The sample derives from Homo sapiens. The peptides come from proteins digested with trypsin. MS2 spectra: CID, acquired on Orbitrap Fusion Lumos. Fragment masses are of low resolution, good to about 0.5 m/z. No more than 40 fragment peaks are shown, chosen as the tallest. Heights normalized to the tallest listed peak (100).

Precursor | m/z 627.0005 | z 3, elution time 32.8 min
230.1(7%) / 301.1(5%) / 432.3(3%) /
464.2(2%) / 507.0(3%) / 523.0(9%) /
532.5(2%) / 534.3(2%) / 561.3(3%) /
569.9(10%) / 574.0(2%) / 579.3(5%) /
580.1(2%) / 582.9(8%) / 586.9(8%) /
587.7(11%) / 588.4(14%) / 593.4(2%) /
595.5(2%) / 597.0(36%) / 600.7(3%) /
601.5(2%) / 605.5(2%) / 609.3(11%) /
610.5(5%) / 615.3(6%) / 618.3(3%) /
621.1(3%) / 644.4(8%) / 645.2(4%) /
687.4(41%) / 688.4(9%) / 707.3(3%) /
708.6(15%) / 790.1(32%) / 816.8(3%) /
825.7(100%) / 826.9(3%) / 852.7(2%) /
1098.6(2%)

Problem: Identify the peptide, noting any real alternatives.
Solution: TQAYQDQK(tmt)PGTSGLR
Conf.: 99%

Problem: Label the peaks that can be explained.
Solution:
432.3	y4+
687.4	y7+
523.0	y8++
586.9	y9++
644.4	y10++
708.6	y11++
790.1	y12++
825.7	y13++
593.4	y14+++
230.1	b2+
301.1	b3+
464.2	b4+
707.3	b6+
597.0	b8++
621.1	prec-H2O+++
688.4	y7+ iso1